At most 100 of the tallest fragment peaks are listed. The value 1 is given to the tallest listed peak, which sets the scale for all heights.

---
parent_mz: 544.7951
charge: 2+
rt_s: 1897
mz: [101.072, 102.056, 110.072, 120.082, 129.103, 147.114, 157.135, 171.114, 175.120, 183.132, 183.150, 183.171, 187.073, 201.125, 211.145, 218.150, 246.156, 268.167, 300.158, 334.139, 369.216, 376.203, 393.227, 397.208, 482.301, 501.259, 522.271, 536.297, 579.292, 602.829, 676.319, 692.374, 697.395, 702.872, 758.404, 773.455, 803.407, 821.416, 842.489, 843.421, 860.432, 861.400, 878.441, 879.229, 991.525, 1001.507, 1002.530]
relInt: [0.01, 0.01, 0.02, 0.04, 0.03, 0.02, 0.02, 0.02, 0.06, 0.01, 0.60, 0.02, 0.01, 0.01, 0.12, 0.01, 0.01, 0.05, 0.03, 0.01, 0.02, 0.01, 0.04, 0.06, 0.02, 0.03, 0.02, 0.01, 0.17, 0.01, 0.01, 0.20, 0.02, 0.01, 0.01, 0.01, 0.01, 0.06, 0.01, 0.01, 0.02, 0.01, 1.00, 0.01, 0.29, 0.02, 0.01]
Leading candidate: PIGELGEFAR
Confidence: 99%
Mass error: +8.7 ppm
Share of listed intensity explained: 88%
Bonds covered: 9 of 9
Cleavage: one end was not made by the enzyme
Peaks accounted for: 175.12 -> y1 | 246.16 -> y2 | 393.23 -> y3 | 522.27 -> y4 | 579.29 -> y5 | 692.37 -> y6 | 821.42 -> y7 | 878.44 -> y8 | 991.53 -> y9 | 211.15 -> b2 | 268.17 -> b3 | 397.21 -> b4 | 843.42 -> b8 | 376.20 -> y3-NH3 | 803.41 -> y7-H2O | 860.43 -> y8-H2O | 183.15 -> a2 | 369.22 -> a4 | 171.11 -> internal IG | 187.07 -> internal GE | 300.16 -> internal IGE | 334.14 -> internal GEF | 102.06 -> imm(E) | 120.08 -> imm(F)

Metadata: The biological material was derived from Acididesulfobacillus acetoxydans. Sample conditions: strain: DSM 29876; material: cells; medium: anoxic basal medium with glycerol and yeast extract; time: mid-exponential phase; treatment: nitrate as electron acceptor (20 mM nitrate). The digesting enzyme was trypsin. Mass spectrometer: Orbitrap Exploris 480. Fragmentation method: HCD.